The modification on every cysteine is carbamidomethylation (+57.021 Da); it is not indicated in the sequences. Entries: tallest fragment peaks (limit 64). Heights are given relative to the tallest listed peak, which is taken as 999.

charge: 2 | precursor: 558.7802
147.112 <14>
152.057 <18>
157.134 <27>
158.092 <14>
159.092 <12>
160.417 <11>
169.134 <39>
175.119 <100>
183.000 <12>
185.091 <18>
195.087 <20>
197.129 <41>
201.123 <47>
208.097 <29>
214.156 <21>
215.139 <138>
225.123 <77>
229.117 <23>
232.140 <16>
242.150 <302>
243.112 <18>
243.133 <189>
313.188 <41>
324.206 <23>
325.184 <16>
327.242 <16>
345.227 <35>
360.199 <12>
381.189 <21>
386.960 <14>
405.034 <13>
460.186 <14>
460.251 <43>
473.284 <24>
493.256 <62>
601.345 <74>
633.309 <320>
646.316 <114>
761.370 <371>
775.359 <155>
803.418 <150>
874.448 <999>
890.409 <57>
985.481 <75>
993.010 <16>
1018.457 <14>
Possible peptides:
* LEVEADDLGR - 99%
Mods: none; Error: -0.0 ppm; Matched intensity: 23%; Cleavages seen: 7 of 9; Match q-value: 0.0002; From protein: Isoform m of Calcium/calmodulin-dependent protein kinase type II (unc-43, O62305-12); Position in protein: 96-105; Organism: Caenorhabditis elegans; Measured neutral mass: 1115.546 Da; Order not fixed by the main ion series: L1-E2, A5-D6
Matched peaks: y(1)-NH3 158.092 | y(1) 175.119 | a(2) 215.139 | b(2)-H2O 225.123 | y(2) 232.140 | b(2) 243.133 | y(3) 345.227 | y(4) 460.251 | y(6) 646.316 | y(7) 775.359

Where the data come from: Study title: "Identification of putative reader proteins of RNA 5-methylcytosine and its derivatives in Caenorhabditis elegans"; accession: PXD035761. The sample was prepared from Caenorhabditis elegans. Sample conditions: material: whole worm lysate, RNA bait pulldown; time: gravid adult; medium: NGM plates with E. coli HB101. Digestion of the proteins employed trypsin. Measured on Q Exactive. Note that fragments of known charge are reported as if singly charged.